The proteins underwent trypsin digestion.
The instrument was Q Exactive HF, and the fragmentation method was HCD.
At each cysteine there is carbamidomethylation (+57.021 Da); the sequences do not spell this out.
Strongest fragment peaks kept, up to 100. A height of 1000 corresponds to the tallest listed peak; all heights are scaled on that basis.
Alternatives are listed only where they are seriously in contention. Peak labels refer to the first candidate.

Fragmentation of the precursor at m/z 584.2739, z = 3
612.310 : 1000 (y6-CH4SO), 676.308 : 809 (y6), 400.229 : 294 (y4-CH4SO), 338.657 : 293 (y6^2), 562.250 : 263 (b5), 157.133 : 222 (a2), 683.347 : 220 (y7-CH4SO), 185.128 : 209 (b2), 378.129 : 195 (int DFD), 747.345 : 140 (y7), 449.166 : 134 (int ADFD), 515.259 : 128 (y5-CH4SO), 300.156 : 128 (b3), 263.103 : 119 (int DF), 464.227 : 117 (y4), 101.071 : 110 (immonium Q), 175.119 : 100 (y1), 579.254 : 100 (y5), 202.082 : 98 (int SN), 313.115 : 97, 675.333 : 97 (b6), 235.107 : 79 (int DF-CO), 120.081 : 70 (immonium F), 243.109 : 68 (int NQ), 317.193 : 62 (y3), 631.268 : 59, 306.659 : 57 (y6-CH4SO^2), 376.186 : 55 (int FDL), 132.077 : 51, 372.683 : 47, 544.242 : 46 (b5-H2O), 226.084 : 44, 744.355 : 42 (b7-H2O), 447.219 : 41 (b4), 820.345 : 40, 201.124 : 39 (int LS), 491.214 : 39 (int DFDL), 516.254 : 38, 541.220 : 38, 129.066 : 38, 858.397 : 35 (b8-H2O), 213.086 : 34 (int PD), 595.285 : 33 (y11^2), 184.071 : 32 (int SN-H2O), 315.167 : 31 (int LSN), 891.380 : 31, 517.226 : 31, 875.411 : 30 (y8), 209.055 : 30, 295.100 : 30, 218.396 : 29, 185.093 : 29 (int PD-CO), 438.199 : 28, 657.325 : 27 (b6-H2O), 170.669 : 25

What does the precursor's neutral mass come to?
Mass (neutral) 1749.800 Da, computed as (m/z − 1.00728) × 3.

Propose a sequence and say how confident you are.
IADFDLSNQAPDM(ox)AAR
Posterior probability: 99%

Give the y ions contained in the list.
y1, y3, y4, y5, y6, y7, y8 and y11.

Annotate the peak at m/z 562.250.
m/z 562.250 is due to b5, that is, the first 5 residues (IADFD), charge 1+.

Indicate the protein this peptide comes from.
Probable receptor-like protein kinase At2g47060 (At2g47060, O80719), residues 219 to 234 (not unique: other genes encoding it, 5).